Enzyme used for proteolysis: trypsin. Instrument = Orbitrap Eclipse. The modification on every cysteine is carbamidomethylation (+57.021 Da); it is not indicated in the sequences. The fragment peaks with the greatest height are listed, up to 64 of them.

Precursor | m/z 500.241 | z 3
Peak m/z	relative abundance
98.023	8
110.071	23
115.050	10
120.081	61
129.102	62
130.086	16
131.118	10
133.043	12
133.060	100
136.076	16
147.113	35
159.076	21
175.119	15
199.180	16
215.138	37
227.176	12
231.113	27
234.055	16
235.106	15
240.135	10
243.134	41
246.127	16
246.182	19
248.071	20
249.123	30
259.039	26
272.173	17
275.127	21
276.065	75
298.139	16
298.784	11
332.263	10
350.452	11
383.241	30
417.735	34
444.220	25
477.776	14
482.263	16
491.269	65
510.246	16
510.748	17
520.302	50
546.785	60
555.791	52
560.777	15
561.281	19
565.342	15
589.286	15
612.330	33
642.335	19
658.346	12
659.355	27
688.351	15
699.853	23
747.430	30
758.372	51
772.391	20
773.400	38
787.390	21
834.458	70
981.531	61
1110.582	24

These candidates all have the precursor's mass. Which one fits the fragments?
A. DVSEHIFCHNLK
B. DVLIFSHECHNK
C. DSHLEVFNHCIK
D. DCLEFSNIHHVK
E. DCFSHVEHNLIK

D
The number of matched b and y ions is 1 for A, 1 for B, 1 for C, 13 for D and 3 for E.

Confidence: 0.99
Marked peaks: 276.065 = b2; 834.458 = y7; 491.269 = y8^2; 129.102 = y1-18; 120.081 = immonium F; 981.531 = y8; 546.785 = y9-18^2; 555.791 = y9^2; 520.302 = y4; 243.134 = int LE; 215.138 = int LE-28; 147.113 = y1; 417.735 = y7^2; 612.330 = y10^2; 747.430 = y6; 383.241 = y3; 1110.582 = y9; 110.071 = immonium H; 275.127 = int HH; 248.071 = a2; 246.182 = y2; 130.086 = y1-17; 482.263 = y8-18^2; 133.043 = immonium C(cam)